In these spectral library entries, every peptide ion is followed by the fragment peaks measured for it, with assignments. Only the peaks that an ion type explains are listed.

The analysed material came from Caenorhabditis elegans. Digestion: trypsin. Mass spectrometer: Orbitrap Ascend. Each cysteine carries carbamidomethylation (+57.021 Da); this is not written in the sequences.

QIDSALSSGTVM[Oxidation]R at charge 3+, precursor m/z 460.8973
101.07 11 a1
147.08 18 internal-SS-CO
173.13 15 internal-LS-CO
175.07 23 internal-SS
175.12 39 y1
201.12 12 internal-LS
214.16 29 a2
225.12 26 b2-NH3
242.15 19 b2
256.09 26 internal-DSA-H2O
258.16 13 y2-CH4SO
274.10 25 internal-DSA
281.14 19 y5-H2O++
322.15 21 y2
324.66 37 y6-H2O++
333.67 11 y6++
340.15 11 b3-NH3
357.22 34 y3-CH4SO
368.18 23 y7-H2O++
387.19 14 internal-IDSA
421.22 47 y3
426.20 21 b4-H2O
427.18 11 b4-NH3
458.27 26 y4-CH4SO
497.24 70 b5-H2O
515.25 62 b5
515.29 59 y5-CH4SO
522.27 32 y4
561.28 26 y5-H2O
579.29 100 y5
602.33 47 y6-CH4SO
610.32 24 b6-H2O
628.33 27 b6
648.31 28 y6-H2O
666.32 55 y6
689.36 49 y7-CH4SO
697.35 13 b7-H2O
735.34 41 y7-H2O
753.36 61 y7
Assignment confidence: high, 99%

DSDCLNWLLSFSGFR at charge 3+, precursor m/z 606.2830
120.08 18 immonium F
158.09 2 y1-NH3
159.09 24 immonium W
173.13 3 internal-LS-CO
175.07 9 a2
175.12 9 y1
185.06 2 b2-H2O
201.12 7 internal-LS
203.07 5 b2
207.11 9 internal-SF-CO
235.11 3 internal-SF
276.06 3 internal-DC
300.08 3 b3-H2O
301.13 2 internal-NW
341.67 2 y6-H2O++
379.21 13 y3
388.16 3 internal-CLN
414.21 4 internal-LNW
449.21 3 y4-NH3
466.24 33 y4
478.12 4 b4
573.20 3 b5-H2O
591.21 4 b5
613.31 35 y5
682.33 4 y6-H2O
688.23 3 b6-NH3
700.34 100 y6
705.25 14 b6
795.41 6 y7-H2O
813.43 94 y7
873.32 4 b7-H2O
874.30 13 b7-NH3
891.33 35 b7
926.51 12 y8
987.39 8 b8-NH3
1004.41 14 b8
1112.58 2 y9
Assignment confidence: high, 99%

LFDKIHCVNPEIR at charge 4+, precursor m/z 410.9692
110.07 5 immonium H
120.08 40 immonium F
133.04 11 immonium C(cam)
158.09 10 y1-NH3
175.12 31 y1
199.11 8 internal-PE-CO
227.10 10 internal-PE
233.16 41 a2
248.65 26 y4-H2O++
257.65 100 y4++
261.16 12 b2
271.18 6 y2-NH3
288.20 99 y2
399.24 43 y3-H2O
417.25 49 y3
457.73 17 b7++
496.29 16 y4-H2O
507.27 10 b8++
511.21 7 internal-HCVN
514.30 61 y4
555.78 6 b9-NH3++
564.29 44 b9++
Assignment confidence: high, 99%

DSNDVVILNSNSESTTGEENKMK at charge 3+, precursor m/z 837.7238
175.07 6 a2
185.16 5 internal-VI-CO
202.08 4 internal-SN
203.07 5 b2
213.16 4 internal-VI
230.08 6 internal-ND
278.15 4 y2
299.10 4 b3-H2O
317.11 7 b3
329.15 7 internal-NDV
414.13 8 b4-H2O
415.11 5 b4-NH3
416.18 2 internal-SNDV
432.14 39 b4
503.21 11 a5
513.19 8 b5-H2O
514.18 8 b5-NH3
520.29 3 y4
531.20 22 b5
612.26 4 b6-H2O
613.25 4 b6-NH3
630.27 11 b6
649.33 5 y5
726.33 2 b7-NH3
727.82 4 y13++
743.36 5 b7
771.34 7 y14++
819.85 5 y15-NH3++
828.36 35 y15++
835.40 7 y7
856.44 2 b8
875.90 3 y16-H2O++
876.39 8 y16-NH3++
884.90 52 y16++
932.44 4 y17-H2O++
932.94 5 y17-NH3++
936.45 7 y8
941.45 73 y17++
981.97 4 y18-H2O++
982.47 7 y18-NH3++
990.98 100 y18++
1037.49 6 y9
1040.51 17 y19++
1098.03 9 y20++
1124.53 12 y10
1155.06 3 y21++
1253.56 5 y11
1340.60 6 y12
1454.64 5 y13
1541.68 6 y14
1638.69 3 y15-NH3
1655.71 6 y15
1768.80 4 y16
Assignment confidence: high, 99%

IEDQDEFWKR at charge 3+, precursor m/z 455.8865
101.07 15 immonium Q
102.05 24 immonium E
120.08 95 immonium F
159.09 33 immonium W
175.12 67 y1
215.14 47 a2
227.07 22 internal-ED-H2O
243.13 22 b2
244.09 25 internal-DQ
245.08 17 internal-ED
303.21 20 y2
334.15 10 internal-FW
374.20 10 y5-H2O++
383.21 9 y5++
489.29 30 y3
495.74 21 y7-H2O++
496.24 51 y7-NH3++
504.75 21 y7++
562.26 94 y8++
591.29 15 internal-EFWK
617.78 62 y9-H2O++
626.78 100 y9++
636.36 38 y4
765.40 29 y5
880.43 63 y6
Assignment confidence: high, 99%